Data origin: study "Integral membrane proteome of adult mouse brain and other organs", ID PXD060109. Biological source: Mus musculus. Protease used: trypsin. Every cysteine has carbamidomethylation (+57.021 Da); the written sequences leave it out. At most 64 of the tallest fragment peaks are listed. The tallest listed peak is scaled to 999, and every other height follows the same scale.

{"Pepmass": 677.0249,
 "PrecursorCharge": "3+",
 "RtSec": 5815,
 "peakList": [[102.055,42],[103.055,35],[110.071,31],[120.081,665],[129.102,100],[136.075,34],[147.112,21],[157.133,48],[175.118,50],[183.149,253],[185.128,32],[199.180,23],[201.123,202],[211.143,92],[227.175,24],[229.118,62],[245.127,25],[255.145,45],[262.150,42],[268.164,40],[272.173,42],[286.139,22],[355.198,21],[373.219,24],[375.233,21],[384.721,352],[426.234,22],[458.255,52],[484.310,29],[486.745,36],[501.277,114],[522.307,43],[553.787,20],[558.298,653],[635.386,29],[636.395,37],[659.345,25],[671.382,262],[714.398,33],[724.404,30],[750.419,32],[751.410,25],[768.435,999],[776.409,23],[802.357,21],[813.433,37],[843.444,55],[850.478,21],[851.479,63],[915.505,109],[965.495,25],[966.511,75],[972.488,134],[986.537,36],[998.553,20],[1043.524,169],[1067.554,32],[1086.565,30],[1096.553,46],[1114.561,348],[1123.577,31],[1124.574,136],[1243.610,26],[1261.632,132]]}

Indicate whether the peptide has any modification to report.
No modifications to list.

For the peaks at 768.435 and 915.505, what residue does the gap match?
The peaks are 147.070 apart, matching phenylalanine (F) with residue mass 147.068.

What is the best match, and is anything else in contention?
{"KLLETEEEAAFPLGGATPR": "99%"}

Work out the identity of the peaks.
mz,ion
768.435,y_8+
120.081,Imm-F
558.298,y_6+
384.721,y_8++
1114.561,b_10+
671.382,y_7+
183.149,int. PL-CO
1043.524,b_9+
972.488,b_8+
1261.632,b_11+
501.277,y_5+
915.505,y_9+
211.143,int. PL
843.444,b_7+
458.255,y_9++
175.118,y_1+
1096.553,b_10-H2O+
255.145,y_2-NH3+
102.055,Imm-E
272.173,y_2+
268.164,int. PLG
986.537,y_10+
486.745,b_8++
714.398,b_6+
750.419,y_8-H2O+
1086.565,a_10+
484.310,b_4+
1243.610,b_11-H2O+
245.127,int. FP
751.410,y_8-NH3+
227.175,int. LL
373.219,y_3+
199.180,int. LL-CO